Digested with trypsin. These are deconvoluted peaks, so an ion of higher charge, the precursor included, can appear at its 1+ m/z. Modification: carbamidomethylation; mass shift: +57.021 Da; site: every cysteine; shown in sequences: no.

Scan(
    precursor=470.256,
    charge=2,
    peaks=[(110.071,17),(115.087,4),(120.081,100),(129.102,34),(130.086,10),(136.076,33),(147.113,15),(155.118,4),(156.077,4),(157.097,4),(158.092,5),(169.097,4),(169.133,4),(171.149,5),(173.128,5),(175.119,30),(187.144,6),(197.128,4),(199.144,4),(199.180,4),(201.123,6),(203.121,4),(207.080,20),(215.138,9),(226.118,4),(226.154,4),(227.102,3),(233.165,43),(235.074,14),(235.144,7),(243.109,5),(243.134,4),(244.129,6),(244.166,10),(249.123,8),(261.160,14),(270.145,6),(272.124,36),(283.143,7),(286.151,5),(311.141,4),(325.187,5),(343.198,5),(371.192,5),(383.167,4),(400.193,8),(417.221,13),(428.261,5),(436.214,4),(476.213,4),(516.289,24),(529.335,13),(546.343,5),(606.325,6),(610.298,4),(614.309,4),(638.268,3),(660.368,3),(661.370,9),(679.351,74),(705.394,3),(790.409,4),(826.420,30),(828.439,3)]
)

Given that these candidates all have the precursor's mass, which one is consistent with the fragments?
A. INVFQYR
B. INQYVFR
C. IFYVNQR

The peptide is IFYVNQR (C). In terms of matched b and y ions, the counts are 2 for A, 2 for B and 6 for C.

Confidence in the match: 0.95
Fragment matches: 120.081 (F immonium) | 136.076 (Y immonium) | 158.092 (y_1-NH3) | 175.119 (y_1) | 233.165 (a_2) | 243.109 (internal NQ) | 261.160 (b_2) | 283.143 (internal FY-CO) | 286.151 (y_2-NH3) | 311.141 (internal FY) | 400.193 (y_3-NH3) | 417.221 (y_3) | 516.289 (y_4) | 679.351 (y_5) | 826.420 (y_6)